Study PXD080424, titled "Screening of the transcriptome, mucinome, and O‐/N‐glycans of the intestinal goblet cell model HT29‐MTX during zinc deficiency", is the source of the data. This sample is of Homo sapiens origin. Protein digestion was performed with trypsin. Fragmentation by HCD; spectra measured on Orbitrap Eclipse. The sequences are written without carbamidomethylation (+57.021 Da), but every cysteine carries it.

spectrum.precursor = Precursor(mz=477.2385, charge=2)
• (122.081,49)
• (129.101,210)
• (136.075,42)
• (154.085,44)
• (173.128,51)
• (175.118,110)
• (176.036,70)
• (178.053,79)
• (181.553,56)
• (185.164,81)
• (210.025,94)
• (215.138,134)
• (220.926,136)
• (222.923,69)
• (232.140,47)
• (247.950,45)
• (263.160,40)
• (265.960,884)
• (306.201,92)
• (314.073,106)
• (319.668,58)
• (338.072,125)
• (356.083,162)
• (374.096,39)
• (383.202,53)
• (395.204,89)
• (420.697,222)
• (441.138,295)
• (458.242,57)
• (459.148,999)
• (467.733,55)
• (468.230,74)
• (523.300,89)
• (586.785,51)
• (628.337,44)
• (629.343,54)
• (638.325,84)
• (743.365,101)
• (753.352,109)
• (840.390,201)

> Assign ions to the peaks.
imm Y (136.08) | a2 (173.13) | y1 (175.12) | y2 (232.14) | y5^2 (319.67) | y3 (395.20) | y7^2 (420.70) | parent-H2O^2 (468.23) | y4 (523.30) | y5 (638.33) | y6 (753.35) | y7 (840.39)

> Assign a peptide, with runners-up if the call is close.
- ISDDKYGR (0.99)

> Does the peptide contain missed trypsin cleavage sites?
Number missed: 1, directly after K5.

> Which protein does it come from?
Coatomer subunit delta (ARCN1, P48444), residues 305 to 312.